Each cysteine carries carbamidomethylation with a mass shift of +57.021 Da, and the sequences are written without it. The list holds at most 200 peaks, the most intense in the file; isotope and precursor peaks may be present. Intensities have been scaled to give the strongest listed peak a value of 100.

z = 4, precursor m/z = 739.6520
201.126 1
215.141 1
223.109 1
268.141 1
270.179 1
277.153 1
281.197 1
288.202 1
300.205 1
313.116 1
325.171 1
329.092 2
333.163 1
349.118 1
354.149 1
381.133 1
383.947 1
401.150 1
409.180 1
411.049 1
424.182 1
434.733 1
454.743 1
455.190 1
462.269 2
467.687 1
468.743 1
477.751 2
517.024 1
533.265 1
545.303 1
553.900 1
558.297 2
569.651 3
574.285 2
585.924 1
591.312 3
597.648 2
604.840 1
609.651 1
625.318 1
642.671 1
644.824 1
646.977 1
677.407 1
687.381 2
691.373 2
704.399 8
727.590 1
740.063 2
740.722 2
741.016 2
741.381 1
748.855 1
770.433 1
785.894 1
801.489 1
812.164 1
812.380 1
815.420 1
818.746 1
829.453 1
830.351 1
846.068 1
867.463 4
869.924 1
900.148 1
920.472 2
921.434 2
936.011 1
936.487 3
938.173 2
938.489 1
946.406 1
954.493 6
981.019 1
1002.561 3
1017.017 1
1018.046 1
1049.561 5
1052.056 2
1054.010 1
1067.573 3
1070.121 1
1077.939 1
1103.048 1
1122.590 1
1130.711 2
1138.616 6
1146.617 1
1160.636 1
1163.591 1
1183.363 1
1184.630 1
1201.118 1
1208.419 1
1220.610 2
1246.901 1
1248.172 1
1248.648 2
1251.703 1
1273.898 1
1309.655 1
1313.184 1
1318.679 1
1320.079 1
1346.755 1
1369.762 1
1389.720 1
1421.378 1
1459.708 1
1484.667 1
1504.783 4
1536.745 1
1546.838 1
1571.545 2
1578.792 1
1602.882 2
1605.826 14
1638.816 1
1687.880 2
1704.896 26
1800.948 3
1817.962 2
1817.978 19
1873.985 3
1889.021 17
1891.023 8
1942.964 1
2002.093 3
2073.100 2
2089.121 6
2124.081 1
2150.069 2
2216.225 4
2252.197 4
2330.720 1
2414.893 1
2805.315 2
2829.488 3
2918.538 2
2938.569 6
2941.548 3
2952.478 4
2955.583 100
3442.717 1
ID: KGIYEIYSLALVTWRDCLFRPLNK
Conf.: 90%
Modifications: only the fixed ones
Calculated mass: 2954.5841 Da
Error: -1.7 ppm
Matched intensity: 63%
Cleavages seen: 10 of 23
Protein: Cullin-1 (Cul1, Q9WTX6)
Location: 154-177
Fragment assignments: 2955.583 [precursor]; 1704.896 [y13]; 1817.978 [y14]; 1889.021 [y15]; 1605.826 [y12]; 1891.023 [b16-H2O]; 704.399 [b6]; 1138.616 [b10]; 2089.121 [y17]; 954.493 [b8]; 1049.561 [b9-H2O]; 2252.197 [y18]; 1504.783 [y11]; 867.463 [b7]; 936.487 [b8-H2O]; 591.312 [b5]; 1067.573 [b9]; 2002.093 [y16]; 1800.948 [y14-NH3]; 477.751 [b8 2+]; 462.269 [b4]; 1687.880 [y13-NH3]; 574.285 [b5-NH3]; 468.743 [b8-H2O 2+]; 936.011 [y15-H2O 2+]; 1251.703 [b11]; 277.153 [IY internal]; 281.197 [b3-H2O]

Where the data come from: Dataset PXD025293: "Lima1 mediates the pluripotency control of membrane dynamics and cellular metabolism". Sample species: Mus musculus. The sample: treatment: proximity-dependent biotinylation of Lima1 interactors; extract: anti-biotin antibody enrichment of biotinylated peptides. Enzyme used for proteolysis: trypsin. These spectra were measured on timsTOF Pro. These are deconvoluted peaks, so an ion of higher charge, the precursor included, can appear at its 1+ m/z.